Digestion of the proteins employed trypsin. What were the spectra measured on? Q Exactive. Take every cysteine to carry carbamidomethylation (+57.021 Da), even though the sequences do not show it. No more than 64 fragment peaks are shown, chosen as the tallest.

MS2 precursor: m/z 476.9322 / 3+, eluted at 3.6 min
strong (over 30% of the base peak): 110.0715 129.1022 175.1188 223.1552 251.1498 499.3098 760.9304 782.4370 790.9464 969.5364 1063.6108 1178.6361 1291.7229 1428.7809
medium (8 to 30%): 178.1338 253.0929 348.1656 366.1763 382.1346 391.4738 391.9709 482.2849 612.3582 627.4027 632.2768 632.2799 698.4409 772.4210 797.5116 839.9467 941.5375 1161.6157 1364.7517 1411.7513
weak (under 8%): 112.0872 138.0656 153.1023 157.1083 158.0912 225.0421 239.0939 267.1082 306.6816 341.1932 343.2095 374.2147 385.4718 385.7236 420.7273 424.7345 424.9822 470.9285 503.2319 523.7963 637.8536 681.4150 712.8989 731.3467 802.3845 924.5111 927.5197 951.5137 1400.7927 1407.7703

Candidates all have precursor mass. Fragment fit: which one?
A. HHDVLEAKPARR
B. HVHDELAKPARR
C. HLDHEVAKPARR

C fits best. Number of matched b and y ions: 9 for A, 8 for B and 14 for C.

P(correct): 99%
Marked peaks: y1 = 175.1188, y4 = 499.3098, y5 = 627.4027, y6 = 698.4409, y7 = 797.5116, y9 = 1063.6108, y10 = 1178.6361, y11 = 1291.7229, b2 = 251.1498, b3 = 366.1763, b4 = 503.2319, b5 = 632.2799, b6 = 731.3467, b7 = 802.3845, y1-H2O = 157.1083, y1-NH3 = 158.0912, y4-NH3 = 482.2849, y6-NH3 = 681.4150, y9-NH3^2+ = 523.7963, y10-NH3 = 1161.6157, y11-NH3^2+ = 637.8536, b3-H2O = 348.1656, a2 = 223.1552, parent-H2O^3+ = 470.9285, parent = 1428.7809, int(DH) = 253.0929, int(HE) = 267.1082, int(DHE) = 382.1346, Imm-H = 110.0715, Imm-R-NH3 = 112.0872